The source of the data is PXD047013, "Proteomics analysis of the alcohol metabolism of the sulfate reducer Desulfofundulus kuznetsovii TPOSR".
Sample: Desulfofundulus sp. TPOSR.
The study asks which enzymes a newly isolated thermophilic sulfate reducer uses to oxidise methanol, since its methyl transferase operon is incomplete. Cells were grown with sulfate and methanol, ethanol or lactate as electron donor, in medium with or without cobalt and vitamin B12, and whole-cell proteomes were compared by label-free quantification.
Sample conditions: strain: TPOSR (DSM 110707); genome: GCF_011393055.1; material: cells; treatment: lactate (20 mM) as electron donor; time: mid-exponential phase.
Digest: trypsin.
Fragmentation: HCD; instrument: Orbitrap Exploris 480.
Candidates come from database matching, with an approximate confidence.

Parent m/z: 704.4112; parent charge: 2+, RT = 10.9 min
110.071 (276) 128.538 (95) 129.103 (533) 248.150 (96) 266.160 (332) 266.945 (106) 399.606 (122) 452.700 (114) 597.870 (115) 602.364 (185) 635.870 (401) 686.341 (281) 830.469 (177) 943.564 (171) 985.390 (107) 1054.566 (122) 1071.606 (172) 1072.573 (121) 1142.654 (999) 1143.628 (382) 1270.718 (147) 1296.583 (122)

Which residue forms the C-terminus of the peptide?
Arginine, symbol R.

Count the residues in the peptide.
Its length is 12 residues.

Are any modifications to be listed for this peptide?
No reportable modification.

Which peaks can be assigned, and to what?
| m/z | ion |
|---|---|
| 110.07 | imm H |
| 248.15 | b2-H2O |
| 266.16 | b2 |
| 602.36 | y5 |
| 635.87 | y11^2 |
| 830.47 | y7 |
| 943.56 | y8 |
| 1071.61 | y9 |
| 1142.65 | y10 |

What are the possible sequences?
HKAQILDKEGIR
Assignment confidence: 99%

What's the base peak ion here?
The ion y10 accounts for m/z 1142.654: the last 10 residues (AQILDKEGIR), charge 1+.

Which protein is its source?
Bifunctional protein PyrR (pyrR, A0A6N7ISC6, Desulfofundulus thermobenzoicus), residues 3 to 14; the same sequence is also encoded elsewhere (other genes: 1).